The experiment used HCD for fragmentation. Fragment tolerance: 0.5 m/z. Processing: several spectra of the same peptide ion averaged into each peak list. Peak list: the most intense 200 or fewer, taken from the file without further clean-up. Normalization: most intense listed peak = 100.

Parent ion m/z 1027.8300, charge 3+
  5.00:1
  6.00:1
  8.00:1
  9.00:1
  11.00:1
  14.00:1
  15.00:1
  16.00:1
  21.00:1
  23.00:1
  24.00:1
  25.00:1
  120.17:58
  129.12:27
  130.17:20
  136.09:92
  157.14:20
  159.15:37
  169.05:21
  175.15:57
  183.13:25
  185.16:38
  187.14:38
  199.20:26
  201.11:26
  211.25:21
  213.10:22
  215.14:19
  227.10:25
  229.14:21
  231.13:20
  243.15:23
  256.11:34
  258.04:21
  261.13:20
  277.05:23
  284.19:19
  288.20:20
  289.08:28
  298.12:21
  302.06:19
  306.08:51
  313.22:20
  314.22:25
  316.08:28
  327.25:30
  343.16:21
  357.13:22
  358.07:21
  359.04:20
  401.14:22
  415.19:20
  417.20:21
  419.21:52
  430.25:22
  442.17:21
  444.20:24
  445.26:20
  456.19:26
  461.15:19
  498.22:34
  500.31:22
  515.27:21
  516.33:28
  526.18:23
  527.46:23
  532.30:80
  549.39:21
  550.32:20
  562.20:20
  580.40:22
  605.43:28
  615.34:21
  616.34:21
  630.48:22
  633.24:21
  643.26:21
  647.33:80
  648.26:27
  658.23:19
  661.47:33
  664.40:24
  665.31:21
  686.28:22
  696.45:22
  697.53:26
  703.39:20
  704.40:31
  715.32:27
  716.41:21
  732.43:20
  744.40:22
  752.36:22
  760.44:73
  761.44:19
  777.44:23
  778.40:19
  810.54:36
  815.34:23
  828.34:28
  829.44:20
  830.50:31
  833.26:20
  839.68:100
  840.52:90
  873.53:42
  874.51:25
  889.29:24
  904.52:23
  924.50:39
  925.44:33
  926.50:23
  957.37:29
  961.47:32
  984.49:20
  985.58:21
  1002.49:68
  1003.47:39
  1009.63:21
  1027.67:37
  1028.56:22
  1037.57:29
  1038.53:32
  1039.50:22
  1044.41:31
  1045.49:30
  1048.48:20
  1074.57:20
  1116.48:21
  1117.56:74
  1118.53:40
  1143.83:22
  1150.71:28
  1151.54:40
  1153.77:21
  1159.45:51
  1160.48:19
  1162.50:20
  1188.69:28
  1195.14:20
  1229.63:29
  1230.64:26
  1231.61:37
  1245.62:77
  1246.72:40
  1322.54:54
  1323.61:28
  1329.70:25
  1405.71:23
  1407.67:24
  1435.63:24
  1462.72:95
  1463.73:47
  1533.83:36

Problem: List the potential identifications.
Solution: AALAEDSGLESDYILAGC(+57.02)GADELIDLIMR
Certainty: confident

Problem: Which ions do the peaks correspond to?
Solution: Y immonium (136.09), y1 (175.15), b3 (256.11), y2-17 (289.08), y2 (306.08), b4 (327.25), y3 (419.21), b5 (456.19), y4-17 (515.27), y4 (532.30), y5 (647.33), y5 M+1 (648.26), b7 (658.23), b8 (715.32), y6 (760.44), y6 M+1 (761.44), b16^2 (810.54), b9 (828.34), y7 (873.53), y7 M+1 (874.51), b10 (957.37), y8-18 (984.49), y8 (1002.49), y8 M+1 (1003.47), b11 (1044.41), y9 (1117.56), y9 M+1 (1118.53), b12 (1159.45), b12 M+1 (1160.48), y10 (1188.69), y11 (1245.62), y11 M+1 (1246.72), b13 (1322.54), b13 M+1 (1323.61), y12 (1405.71), b14 (1435.63), y13 (1462.72), y13 M+1 (1463.73), y14 (1533.83)

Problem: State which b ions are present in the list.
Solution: b3, b4, b5, b7, b8, b9, b10, b11, b12, b13, b14 and b16.

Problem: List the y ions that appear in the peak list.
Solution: y1, y2, y3, y4, y5, y6, y7, y8, y9, y10, y11, y12, y13 and y14.

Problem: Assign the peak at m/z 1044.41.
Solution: m/z 1044.41 is b11: the first 11 residues (AALAEDSGLES), charge 1+.